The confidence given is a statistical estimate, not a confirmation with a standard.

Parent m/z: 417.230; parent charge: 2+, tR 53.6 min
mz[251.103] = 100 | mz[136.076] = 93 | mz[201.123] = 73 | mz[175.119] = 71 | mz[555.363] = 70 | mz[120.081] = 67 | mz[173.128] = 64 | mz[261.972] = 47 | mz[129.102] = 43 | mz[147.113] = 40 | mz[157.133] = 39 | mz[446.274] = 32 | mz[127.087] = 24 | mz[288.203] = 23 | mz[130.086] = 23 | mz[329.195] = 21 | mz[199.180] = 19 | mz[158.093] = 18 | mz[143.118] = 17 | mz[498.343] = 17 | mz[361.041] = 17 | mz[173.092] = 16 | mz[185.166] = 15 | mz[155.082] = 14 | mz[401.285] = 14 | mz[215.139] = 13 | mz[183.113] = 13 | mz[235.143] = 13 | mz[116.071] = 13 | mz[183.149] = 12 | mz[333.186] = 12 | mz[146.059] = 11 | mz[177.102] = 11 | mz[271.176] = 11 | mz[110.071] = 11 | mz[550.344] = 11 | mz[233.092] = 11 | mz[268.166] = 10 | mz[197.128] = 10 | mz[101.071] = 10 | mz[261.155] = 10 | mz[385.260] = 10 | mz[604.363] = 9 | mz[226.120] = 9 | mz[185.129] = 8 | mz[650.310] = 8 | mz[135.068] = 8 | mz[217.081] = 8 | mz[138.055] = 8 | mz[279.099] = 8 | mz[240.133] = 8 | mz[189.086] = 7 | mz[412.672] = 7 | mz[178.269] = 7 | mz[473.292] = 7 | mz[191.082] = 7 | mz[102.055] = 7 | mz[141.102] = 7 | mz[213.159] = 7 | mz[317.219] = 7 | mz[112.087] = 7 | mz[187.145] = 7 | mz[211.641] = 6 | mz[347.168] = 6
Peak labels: 112.087 -> immonium R-NH3 | 136.076 -> immonium Y | 158.093 -> y1-NH3 | 175.119 -> y1 | 251.103 -> a2 | 268.166 -> int. GPI | 271.176 -> y2-NH3 | 279.099 -> b2 | 288.203 -> y2 | 401.285 -> y3 | 498.343 -> y4 | 555.363 -> y5
Candidates:
1. DYGPILR (0.95)
Molecular formula: C38H60N10O11
Monoisotopic mass: 832.4443 Da
Intensity explained: 33%
Source protein: 2-oxoglutarate and iron-dependent oxygenase domain-containing protein 2 (OGFOD2, Q6N063)
Residues: 41-47
Taxon: Homo sapiens
Residues whose order the peaks leave open: D1-Y2

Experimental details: Species sampled: Homo sapiens. Conditions of this sample: strain: OSU-CLL; material: cells; treatment: alkyne-tagged analog 19; time: 2 h; extract: click-chemistry biotin azide streptavidin pull-down, tryptic digest. The digesting enzyme was trypsin. Instrument: Orbitrap Fusion Lumos; fragmentation: HCD.